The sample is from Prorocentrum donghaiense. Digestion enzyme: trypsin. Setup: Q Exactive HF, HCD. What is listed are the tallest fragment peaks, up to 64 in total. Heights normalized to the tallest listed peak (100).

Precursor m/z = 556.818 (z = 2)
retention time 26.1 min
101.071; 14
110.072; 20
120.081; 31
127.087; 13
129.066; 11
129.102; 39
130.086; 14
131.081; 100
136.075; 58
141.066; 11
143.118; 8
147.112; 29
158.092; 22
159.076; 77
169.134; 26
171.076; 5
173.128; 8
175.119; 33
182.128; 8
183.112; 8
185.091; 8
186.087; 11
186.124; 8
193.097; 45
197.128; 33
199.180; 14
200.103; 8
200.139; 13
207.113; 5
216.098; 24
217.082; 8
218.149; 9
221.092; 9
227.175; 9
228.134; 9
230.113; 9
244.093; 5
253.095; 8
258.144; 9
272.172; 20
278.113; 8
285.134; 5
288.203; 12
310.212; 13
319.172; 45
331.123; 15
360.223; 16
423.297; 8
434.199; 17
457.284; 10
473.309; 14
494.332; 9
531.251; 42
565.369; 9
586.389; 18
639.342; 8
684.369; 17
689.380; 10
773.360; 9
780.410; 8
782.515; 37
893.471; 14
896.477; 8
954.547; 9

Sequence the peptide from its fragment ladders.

The neutral mass is 1111.621 Da for the 2+ precursor at m/z 556.818.

Series: y; read from: C-terminus; start: water plus a proton (19.018):
y1 147.112: +128.094 = K
y2 218.149: +71.037 = A
y4 360.223: +142.074 = a mass that would fit A + A
y5 473.309: +113.086 = L/I
y6 586.389: +113.080 = L/I
y8 782.515: +196.126 = perhaps P + V (order unknown)
Subtracting the last y ion from MH+: 330.11 = an open gap

b ladder as read from the N-terminus, with a proton (1.007) as the base:
b2 159.076: +158.069 = perhaps A + S, or G + T (order unknown)
b3 216.098: +57.022 = G
b4 331.123: +115.025 = D

These singly charged ions give only part of the sequence: (158.069 Da)GD(196.126 Da)LL(142.074 Da)AK. L is written for L/I.

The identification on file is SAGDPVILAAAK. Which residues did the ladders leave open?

158.069: SA, 158.069 by calculation
196.126: PV, 196.121 by calculation
142.074: AA, 142.074 by calculation
Peptide mass: 1111.624 Da (calculated).

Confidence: confident
Annotation: y1-H2O = 129.102, y1-NH3 = 130.086, a2 = 131.081, b2-H2O = 141.066, y1 = 147.112, b2 = 159.076, y2-H2O = 200.139, b3 = 216.098, y2 = 218.149, int AGD = 244.093, int PVI = 310.212, b4 = 331.123, y4 = 360.223, int PVIL = 423.297, y5 = 473.309, int PVILA = 494.332, int PVILAA = 565.369, y6 = 586.389, y8 = 782.515